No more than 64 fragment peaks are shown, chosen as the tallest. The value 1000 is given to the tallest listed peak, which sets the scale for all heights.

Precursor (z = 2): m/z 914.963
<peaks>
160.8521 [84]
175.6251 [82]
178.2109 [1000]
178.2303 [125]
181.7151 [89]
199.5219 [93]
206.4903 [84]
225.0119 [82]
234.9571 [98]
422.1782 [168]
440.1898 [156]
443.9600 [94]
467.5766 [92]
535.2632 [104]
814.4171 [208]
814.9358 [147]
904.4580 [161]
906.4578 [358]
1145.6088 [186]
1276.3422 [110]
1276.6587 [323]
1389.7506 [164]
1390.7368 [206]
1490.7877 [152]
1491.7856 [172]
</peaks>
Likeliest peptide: NSHTIMQIQC(+57.02)K(+114.04)GGLK
ID confidence: 0.70
Not ruled out: NSHTIMQIQC(+57.02)KGGLK(+114.04) (prob. 0.20)
Positional isomers that this scan does not fully resolve.
Protein match: Phosphatidylinositol 4,5-bisphosphate 3-kinase catalytic subunit alpha isoform (PIK3CA, P42336)
Position in protein: 853-867
Measured neutral mass: 1827.911 Da
Peak identities (first sequence): b4-H2O (422.1782), b4 (440.1898), b5-H2O (535.2632), y13^2 (814.4171), y7 (904.4580), parent-NH3^2 (906.4578), y9 (1145.6088), y10 (1276.6587), y11 (1389.7506), y12 (1490.7877), y12 13C (1491.7856)

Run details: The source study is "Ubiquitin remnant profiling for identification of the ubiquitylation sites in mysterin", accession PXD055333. Sample species: Homo sapiens. Conditions of this sample: strain: HEK293T; material: cells; genotype: mysterin RING finger mutant (H4014N) overexpression; extract: K-ε-GG ubiquitin remnant peptide enrichment. Digestion: trypsin. The peptide ions were fragmented by HCD; the mass spectrometer was Orbitrap Fusion Lumos.